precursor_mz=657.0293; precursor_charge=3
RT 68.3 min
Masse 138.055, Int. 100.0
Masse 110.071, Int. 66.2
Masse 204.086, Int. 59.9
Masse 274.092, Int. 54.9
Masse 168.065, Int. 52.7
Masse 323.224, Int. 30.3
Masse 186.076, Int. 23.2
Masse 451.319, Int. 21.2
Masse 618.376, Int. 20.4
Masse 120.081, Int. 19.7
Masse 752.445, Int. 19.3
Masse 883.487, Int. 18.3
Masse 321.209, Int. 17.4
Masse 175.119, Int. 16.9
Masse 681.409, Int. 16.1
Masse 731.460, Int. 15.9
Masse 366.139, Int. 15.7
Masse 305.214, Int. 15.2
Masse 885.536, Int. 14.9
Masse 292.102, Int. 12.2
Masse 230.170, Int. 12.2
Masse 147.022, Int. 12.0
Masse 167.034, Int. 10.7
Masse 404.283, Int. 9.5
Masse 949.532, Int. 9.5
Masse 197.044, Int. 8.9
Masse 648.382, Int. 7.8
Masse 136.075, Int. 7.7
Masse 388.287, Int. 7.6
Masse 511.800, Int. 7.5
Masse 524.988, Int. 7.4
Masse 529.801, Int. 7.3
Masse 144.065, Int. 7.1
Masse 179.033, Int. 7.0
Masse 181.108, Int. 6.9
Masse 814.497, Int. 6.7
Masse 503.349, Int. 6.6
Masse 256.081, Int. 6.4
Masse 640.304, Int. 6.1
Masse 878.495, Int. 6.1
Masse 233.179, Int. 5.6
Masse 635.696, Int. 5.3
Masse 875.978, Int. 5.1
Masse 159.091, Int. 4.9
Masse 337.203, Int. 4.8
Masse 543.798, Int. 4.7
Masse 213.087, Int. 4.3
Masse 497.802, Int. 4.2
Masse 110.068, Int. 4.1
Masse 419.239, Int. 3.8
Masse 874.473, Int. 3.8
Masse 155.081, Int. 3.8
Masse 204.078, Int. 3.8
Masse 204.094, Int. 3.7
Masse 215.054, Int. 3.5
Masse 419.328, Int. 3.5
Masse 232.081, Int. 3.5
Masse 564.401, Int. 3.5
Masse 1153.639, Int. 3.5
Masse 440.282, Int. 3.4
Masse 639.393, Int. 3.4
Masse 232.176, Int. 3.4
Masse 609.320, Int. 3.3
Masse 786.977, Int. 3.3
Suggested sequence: (tmtpro)-VVDLM(ox)AHMASK(tmtpro)E(me) [90%]
Mods: a TMTpro tag on the N-terminus, oxidation on M5, a TMTpro tag on K11 and methylation on E12 | Formula: C73[13C]14H147N17[15N]4O25S2 | Monoisotopic mass: 1968.0670 Da | Error: -0.4 ppm | Explained intensity: 29% | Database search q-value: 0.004 | Organism: Homo sapiens | Measured neutral mass: 1968.066 Da
Matched peaks:
110.071: immonium H
144.065: y_1-H2O
305.214: intact tag
404.283: b_1
503.349: b_2
543.798: b_7^2+
609.320: b_8^2+
618.376: b_3
635.696: parent-CH4SO^3+
681.409: y_3
731.460: b_4
752.445: y_4
814.497: b_5-CH4SO
878.495: b_5
883.487: y_5
885.536: b_6-CH4SO
949.532: b_6
1153.639: b_8-CH4SO

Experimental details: Sample: Homo sapiens. enzyme=trypsin. The measurements used Orbitrap Exploris 480 as the mass spectrometer and HCD for fragmentation.